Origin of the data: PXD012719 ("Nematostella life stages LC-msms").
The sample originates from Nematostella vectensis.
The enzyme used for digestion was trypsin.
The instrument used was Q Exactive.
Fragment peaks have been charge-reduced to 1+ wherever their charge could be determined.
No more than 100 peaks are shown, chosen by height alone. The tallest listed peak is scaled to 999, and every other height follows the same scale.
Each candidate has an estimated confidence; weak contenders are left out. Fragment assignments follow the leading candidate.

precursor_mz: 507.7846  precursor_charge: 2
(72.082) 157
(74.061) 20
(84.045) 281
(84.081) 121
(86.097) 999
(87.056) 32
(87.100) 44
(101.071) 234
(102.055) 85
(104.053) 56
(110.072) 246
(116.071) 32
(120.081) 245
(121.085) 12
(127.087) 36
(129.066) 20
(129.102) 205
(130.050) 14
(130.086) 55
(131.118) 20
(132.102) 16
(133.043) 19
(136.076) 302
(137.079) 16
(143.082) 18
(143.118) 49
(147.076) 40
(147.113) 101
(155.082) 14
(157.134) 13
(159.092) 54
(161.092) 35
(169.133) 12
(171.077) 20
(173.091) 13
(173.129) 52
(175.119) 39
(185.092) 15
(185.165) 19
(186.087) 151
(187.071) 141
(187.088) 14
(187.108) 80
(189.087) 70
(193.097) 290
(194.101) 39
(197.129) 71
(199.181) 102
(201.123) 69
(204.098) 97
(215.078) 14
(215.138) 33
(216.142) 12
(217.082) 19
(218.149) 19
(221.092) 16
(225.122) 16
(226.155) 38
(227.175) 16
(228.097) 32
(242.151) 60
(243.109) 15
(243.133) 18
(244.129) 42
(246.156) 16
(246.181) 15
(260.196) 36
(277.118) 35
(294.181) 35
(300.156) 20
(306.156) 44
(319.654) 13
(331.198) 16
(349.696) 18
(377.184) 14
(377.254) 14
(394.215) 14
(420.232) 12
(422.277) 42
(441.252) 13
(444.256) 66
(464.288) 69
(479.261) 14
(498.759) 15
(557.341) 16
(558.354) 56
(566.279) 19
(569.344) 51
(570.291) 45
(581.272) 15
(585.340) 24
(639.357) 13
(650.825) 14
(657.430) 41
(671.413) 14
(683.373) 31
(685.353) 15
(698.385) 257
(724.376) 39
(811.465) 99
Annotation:
204.098  y2 +QG
226.155  b2 +KP
422.277  b4 +PV
569.344  b5 +F
698.385  b6 +E
349.696  b6²⁺
811.465  b7 +L
186.087  y2-H2O
187.071  y2-NH3
300.156  y3-NH3
294.181  internal PPV
441.252  internal PPVF
570.291  internal PPVFE
683.373  internal PPVFEL
72.082  V immonium
84.045  E-H2O immonium
84.081  K-NH3 immonium
86.097  L/I immonium
101.071  Q immonium
102.055  E immonium
120.081  F immonium
87.100  L/I immonium isotope
121.085  F immonium isotope
Proposed peptides:
- KPPVFELQG	50%
Measured neutral mass: 1013.555 Da